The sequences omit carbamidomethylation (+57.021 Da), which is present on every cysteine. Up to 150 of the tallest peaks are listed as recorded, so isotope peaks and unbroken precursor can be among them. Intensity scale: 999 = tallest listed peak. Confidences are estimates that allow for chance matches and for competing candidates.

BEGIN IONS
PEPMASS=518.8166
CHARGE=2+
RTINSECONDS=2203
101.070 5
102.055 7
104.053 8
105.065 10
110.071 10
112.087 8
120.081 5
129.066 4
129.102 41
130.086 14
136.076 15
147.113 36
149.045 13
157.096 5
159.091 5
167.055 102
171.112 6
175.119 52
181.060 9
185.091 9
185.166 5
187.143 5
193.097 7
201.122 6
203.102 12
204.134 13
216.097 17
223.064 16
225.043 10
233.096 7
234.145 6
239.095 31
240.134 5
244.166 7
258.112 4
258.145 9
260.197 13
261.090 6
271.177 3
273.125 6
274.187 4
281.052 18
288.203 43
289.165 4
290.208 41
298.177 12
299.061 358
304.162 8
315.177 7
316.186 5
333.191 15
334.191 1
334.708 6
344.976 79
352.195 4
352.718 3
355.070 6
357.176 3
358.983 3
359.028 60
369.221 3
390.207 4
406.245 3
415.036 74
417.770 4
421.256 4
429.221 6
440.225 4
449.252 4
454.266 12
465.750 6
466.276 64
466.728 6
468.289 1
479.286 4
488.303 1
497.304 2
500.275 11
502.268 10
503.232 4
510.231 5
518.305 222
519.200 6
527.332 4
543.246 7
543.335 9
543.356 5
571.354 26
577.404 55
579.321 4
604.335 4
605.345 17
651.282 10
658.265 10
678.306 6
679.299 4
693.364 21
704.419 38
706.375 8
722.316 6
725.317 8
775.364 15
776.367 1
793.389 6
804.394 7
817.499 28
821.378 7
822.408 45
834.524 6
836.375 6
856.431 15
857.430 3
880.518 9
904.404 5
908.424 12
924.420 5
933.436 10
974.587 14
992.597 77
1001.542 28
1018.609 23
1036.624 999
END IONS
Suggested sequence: TTIVRPPPR
ID confidence: 90%
Mods: none
Theoretical neutral mass: 1035.6189 Da
Precursor mass error: -0.3 ppm
Explained intensity: 40%
Bond coverage: 6 of 8
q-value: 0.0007
Assigned peaks: {"1036.624": "precursor", "466.276": "y4", "175.119": "y1", "704.419": "y6-17", "817.499": "y7-17", "571.354": "b5", "605.345": "y5-17", "203.102": "b2", "298.177": "b3-18", "185.091": "b2-18", "112.087": "imm(R-17)", "334.708": "b6^2", "834.524": "y7", "316.186": "b3", "352.195": "y3-17", "417.770": "y7^2", "449.252": "y4-17", "369.221": "y3", "352.718": "y6-17^2", "468.289": "y8^2"}

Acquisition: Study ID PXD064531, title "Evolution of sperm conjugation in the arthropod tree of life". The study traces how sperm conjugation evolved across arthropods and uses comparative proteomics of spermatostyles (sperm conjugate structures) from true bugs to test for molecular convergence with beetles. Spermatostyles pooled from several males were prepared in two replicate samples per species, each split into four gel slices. Sample conditions: organism: Cuerna striata; material: spermatostyles (pooled from several males); extract: SDS-PAGE gel slice, in-gel tryptic digest; fraction: gel slice 2. Enzyme used for proteolysis: trypsin. The instrument used was Orbitrap Fusion Lumos.